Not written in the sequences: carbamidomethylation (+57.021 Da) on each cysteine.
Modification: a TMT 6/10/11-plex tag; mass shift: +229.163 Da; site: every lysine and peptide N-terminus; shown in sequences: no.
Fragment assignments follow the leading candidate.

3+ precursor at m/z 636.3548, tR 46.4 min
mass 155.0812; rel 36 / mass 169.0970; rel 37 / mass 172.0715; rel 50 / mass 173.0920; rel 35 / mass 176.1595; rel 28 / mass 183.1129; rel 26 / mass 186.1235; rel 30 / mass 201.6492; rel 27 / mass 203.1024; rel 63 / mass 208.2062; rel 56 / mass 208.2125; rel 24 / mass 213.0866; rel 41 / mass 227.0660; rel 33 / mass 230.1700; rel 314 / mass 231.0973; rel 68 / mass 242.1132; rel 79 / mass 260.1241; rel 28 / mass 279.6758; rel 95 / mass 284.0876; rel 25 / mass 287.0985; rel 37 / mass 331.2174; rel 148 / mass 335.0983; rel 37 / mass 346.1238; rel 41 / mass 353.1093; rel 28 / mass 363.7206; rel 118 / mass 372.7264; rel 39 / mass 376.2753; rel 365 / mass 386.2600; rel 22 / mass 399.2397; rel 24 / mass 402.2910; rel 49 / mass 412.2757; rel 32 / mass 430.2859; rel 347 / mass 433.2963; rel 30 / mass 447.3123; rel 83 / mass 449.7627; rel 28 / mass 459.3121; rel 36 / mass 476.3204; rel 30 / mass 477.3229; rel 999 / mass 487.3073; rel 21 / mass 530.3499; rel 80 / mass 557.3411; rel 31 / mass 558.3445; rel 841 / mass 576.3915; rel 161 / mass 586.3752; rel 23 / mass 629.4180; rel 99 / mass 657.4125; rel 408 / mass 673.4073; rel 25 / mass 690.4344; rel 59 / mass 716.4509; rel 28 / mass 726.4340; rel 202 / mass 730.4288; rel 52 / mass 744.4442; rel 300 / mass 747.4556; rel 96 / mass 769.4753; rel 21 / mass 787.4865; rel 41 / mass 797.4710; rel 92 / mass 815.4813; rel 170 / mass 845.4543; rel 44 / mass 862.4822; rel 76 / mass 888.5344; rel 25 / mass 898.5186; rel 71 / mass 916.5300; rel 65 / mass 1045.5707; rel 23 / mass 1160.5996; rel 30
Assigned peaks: y1+ +K = 376.2753; y2+ +T = 477.3229; y3+ +V = 576.3915; y4+ +N = 690.4344; y5+ +G = 747.4556; y6+ +D = 862.4822; b1+ +T = 331.2174; b2+ +V = 430.2859; b3+ +Q = 558.3445; b4+ +V = 657.4125; b5+ +S = 744.4442; b6+ +A = 815.4813; b7+ +T = 916.5300; b8+ +E = 1045.5707; b9+ +D = 1160.5996; y2-H2O+ = 459.3121; y4-NH3+ = 673.4073; y5-NH3+ = 730.4288; y6-NH3+ = 845.4543; b2-H2O+ = 412.2757; b5-H2O+ = 726.4340; b6-H2O+ = 797.4710; b7-H2O+ = 898.5186; a2+ = 402.2910; a3+ = 530.3499; a4+ = 629.4180; a5+ = 716.4509; a6+ = 787.4865; a7+ = 888.5344; int. AT-H2O = 155.0812; int. GN = 172.0715; int. AT = 173.0920; int. TE-CO = 203.1024; int. TE-H2O = 213.0866; int. TE = 231.0973; int. SAT-H2O = 242.1132; int. SAT = 260.1241; int. DGN = 287.0985; int. TED = 346.1238; intact tag = 230.1700
Proposed sequence: TVQVSATEDGNVTK, probability 99%
PTMs: only the fixed ones | Molecular formula: C75[13C]8H141N19[15N]2O29 | Mass error: +0.7 ppm | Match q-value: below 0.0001 | Source protein: Gasdermin-E (GSDME, O60443) | Protein's organism: Homo sapiens | Order not fixed by the main ion series: none

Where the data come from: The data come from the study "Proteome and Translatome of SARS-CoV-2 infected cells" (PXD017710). This sample is of Homo sapiens origin. Cleaved with trypsin. Data were collected with HCD fragmentation on Q Exactive HF.